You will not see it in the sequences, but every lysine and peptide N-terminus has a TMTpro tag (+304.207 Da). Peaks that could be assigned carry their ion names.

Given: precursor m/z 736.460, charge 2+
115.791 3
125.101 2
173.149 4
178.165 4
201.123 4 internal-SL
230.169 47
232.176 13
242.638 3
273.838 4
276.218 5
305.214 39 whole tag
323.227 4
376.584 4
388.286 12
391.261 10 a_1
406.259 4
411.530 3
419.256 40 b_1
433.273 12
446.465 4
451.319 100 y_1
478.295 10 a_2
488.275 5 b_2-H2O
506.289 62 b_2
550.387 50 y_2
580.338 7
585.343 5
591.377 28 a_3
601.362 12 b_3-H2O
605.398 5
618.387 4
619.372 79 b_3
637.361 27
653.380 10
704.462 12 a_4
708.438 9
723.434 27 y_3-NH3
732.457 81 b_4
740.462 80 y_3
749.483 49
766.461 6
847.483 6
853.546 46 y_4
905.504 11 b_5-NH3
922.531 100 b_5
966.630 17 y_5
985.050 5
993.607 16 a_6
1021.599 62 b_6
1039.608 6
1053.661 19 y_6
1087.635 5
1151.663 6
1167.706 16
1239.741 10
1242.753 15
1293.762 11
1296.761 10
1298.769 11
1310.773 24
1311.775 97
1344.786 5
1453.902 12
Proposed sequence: NSLLW[+3.9949]VK (confidence 0.45); alternatively NSILW[+3.9949]VK (confidence 0.45)
The I/L forms fit the peaks equally well.
Observed mass: 1470.905 Da

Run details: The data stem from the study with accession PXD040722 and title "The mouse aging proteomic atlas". Organism: Mus musculus. Sample details: strain: C57BL/6J; genotype: wild type; mixed in run: ages 6, 15, 24 and 30 months. For digestion, trypsin was used. Data were collected on Orbitrap Fusion Lumos.